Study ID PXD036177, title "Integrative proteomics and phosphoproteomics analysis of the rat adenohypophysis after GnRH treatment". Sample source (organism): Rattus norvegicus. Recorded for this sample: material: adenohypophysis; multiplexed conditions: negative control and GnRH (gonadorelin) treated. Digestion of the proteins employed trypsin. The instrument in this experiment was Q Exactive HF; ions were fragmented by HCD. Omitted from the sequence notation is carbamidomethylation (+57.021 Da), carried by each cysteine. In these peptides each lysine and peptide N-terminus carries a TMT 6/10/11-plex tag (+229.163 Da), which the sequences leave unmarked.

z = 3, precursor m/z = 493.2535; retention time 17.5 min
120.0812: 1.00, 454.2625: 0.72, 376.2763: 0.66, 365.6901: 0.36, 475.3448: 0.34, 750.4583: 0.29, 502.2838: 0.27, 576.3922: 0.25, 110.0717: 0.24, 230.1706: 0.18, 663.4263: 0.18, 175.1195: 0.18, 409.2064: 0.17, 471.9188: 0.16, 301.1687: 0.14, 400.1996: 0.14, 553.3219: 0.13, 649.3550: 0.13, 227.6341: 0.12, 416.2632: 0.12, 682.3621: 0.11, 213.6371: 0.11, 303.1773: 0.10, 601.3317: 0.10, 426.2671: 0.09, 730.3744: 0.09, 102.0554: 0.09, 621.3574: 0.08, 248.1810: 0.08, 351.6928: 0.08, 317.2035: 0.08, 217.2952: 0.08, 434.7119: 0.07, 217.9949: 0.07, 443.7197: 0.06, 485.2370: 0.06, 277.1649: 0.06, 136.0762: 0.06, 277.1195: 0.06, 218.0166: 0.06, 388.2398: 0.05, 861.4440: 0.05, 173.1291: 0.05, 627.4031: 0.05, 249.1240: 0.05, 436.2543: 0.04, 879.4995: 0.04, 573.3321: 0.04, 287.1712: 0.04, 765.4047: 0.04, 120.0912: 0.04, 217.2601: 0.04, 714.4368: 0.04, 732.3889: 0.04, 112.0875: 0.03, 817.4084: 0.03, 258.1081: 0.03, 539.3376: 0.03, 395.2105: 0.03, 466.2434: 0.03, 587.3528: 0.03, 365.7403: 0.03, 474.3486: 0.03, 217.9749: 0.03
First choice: SANFM[+15.9949]EHIQR [99%]
PTMs: oxidation on M5
Calculated monoisotopic mass: 1476.7346 Da
Error: +2.7 ppm
Observed mass: 1476.739 Da
Ions assigned: 102.0554 (immonium E), 110.0717 (immonium H), 112.0875 (immonium R-NH3), 120.0812 (immonium F), 175.1195 (y1), 230.1706 (whole tag), 277.1649 (y4(2+)), 303.1773 (y2), 317.2035 (b1), 388.2398 (b2), 416.2632 (y3), 471.9188 (precursor-CH4SO(3+)), 502.2838 (b3), 553.3219 (y4), 621.3574 (a4), 649.3550 (b4), 682.3621 (y5), 732.3889 (b5-CH4SO), 765.4047 (y6-CH4SO)
Likely interfering peptide: SHFESSTVK, charge 3, m/z 493.95; its peaks: 376.2763 (y1), 454.2625 (b2), 475.3448 (y2), 576.3922 (y3), 601.3317 (b3), 663.4263 (y4), 730.3744 (b4), 750.4583 (y5), 817.4084 (b5), 879.4995 (y6)